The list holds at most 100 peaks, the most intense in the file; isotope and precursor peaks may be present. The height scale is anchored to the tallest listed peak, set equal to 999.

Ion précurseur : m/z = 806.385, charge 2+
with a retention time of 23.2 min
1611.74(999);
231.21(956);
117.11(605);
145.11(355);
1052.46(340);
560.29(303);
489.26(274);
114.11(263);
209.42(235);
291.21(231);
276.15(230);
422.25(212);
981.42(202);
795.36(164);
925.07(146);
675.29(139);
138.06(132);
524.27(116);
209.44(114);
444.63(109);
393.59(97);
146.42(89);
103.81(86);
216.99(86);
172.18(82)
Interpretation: (itraq4)-MVNAAADDEEMK(itraq4)
P(correct): 99%
Elemental formula: C60[13C]6H110N16[15N]2O24S2 | Calculated monoisotopic mass: 1610.7524 Da | Bonds covered: 7 of 11 | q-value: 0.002 | Specificity: one end was not made by the enzyme | Order taken from the database: V2-N3, A6-D7, D8-E10
Fragment matches:
* 114.11 = reporter
* 117.11 = reporter
* 145.11 = cleaved tag
* 276.15 = b1
* 291.21 = y1
* 422.25 = y2
* 489.26 = b3
* 560.29 = b4
* 795.36 = y5
* 981.42 = y7
* 1052.46 = y8
* 1611.74 = precursor

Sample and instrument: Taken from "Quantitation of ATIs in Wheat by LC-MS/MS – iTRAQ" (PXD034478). Organisms in this study: Triticum aestivum and Triticum turgidum subsp. durum. Flour extracted with 50% 1-propanol/Tris/DTT (total extractable protein), acetone precipitation, trypsin digestion, iTRAQ 4-plex labelling, high-pH RP fractionation into 12 fractions, nanoLC on PepMap C18 with Q Exactive HF DDA. Sample conditions: material: wholemeal flour (grain); extract: total extractable protein (50% 1-propanol, Tris-HCl, DTT), tryptic peptides; itraq mix: control cultivar (114, 116) and ATI-silenced line (115, 117). Cleavage enzyme: trypsin. The instrument in this experiment was Q Exactive HF.